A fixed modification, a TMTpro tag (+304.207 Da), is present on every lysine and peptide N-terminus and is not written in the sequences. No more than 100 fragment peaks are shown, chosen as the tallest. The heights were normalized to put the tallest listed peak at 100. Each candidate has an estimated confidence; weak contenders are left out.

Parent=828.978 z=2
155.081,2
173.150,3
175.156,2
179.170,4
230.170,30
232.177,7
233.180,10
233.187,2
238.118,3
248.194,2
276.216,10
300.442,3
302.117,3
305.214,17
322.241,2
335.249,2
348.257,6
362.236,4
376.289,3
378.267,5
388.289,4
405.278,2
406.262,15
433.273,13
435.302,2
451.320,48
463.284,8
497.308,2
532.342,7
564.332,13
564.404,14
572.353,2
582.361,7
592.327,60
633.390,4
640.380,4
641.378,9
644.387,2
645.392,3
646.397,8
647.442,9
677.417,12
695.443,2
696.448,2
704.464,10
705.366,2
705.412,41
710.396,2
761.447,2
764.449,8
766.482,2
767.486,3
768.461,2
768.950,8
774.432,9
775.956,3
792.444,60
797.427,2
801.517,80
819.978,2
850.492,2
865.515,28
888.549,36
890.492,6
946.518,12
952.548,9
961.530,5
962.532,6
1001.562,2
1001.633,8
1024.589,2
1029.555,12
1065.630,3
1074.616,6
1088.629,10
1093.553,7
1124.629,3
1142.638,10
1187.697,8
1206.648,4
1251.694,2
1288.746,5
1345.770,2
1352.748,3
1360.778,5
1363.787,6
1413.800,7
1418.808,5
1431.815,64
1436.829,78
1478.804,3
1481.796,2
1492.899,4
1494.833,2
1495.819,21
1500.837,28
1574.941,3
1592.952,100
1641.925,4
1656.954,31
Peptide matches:
#1 TGEISPGM[+15.9949]IK, 95%
#2 TGEISP[+15.9949]GMIK, 5%
Localization is not certain.
PTMs: oxidation on M8
Monoisotopic mass: 1655.9413 Da
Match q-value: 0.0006
Organism: Homo sapiens
Neutral mass: 1655.941 Da
Order taken from the database: none
Fragment assignments (best match):
  451.32 y1
  564.40 y2
  768.46 y4
  865.52 y5
  952.55 y6
  1065.63 y7
  1251.69 y9
  406.26 b1
  463.28 b2
  592.33 b3
  705.41 b4
  792.44 b5
  946.52 b7
  1093.55 b8
  1206.65 b9
  647.44 y3-CH4SO
  704.46 y4-CH4SO
  801.52 y5-CH4SO
  888.55 y6-CH4SO
  1001.63 y7-CH4SO
  1187.70 y9-CH4SO
  774.43 b5-H2O
  1029.56 b8-CH4SO
  1142.64 b9-CH4SO
  378.27 a1
  564.33 a3
  677.42 a4
  764.45 a5
  819.98 precursor-H2O^2
  1656.95 precursor
  302.12 PGM[+15.9949] internal
  305.21 whole tag

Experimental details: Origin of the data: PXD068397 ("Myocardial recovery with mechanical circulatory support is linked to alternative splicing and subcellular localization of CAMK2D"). Biological source: Homo sapiens. Proteins were cut into peptides with trypsin. What were the spectra measured on? Q Exactive HF-X. Fragment m/z values are singly charged equivalents where a charge could be assigned, and as recorded otherwise.